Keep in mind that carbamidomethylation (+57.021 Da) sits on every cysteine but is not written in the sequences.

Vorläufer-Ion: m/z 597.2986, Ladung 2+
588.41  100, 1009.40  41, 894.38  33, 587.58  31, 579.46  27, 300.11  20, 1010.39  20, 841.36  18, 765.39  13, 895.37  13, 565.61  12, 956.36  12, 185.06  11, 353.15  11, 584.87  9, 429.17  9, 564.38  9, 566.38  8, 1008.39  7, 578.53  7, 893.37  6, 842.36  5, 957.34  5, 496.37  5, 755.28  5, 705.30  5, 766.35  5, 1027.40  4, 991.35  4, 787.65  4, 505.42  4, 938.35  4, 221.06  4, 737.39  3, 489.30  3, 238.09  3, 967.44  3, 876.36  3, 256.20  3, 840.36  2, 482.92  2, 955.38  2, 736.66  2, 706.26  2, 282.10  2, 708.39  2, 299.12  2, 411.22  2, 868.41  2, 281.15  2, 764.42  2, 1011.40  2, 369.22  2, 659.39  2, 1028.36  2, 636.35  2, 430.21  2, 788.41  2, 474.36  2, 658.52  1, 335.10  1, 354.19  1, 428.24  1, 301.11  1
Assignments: y1 at 185.06; y2 at 300.11; y3 at 429.17; y5 at 705.30; y6 at 841.36; y7 at 956.36; b2 at 238.09; b3 at 353.15; b4 at 489.30; b5 at 636.35; b6 at 765.39; b7 at 894.38; b8 at 1009.40; y2-H2O at 282.10; y3-H2O at 411.22; y7-H2O at 938.35; b2-NH3 at 221.06; b3-H2O at 335.10; b7-H2O at 876.36; b8-H2O at 991.35; a6 at 737.39; p-H2O 2+ at 588.41; b3 13C at 354.19; y3 13C at 430.21; y5 13C at 706.26; b6 13C at 766.35; y6 13C at 842.36; b7 13C at 895.37; y7 13C at 957.34; b8 13C at 1010.39
Candidate: AR(+10.01)DK(+8.01)FEEDR(+10.01) (secure, 99%)
Elemental formula: C30[13C]18H76N6[15N]10O18
Calculated monoisotopic mass: 1192.5831 Da
Error: -0.4 ppm
Explained intensity: 67%
Backbone bonds with an ion: 7 of 8
Species: Homo sapiens

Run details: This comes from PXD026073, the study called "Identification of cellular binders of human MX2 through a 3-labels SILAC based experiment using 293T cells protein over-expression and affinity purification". Sample origin: Homo sapiens. Sample details: strain: 293T; material: cell lysate; extract: streptavidin affinity purification. Proteolysis: trypsin. Instrument = LTQ Orbitrap Velos. Expect fragment mass errors of up to 0.5 m/z.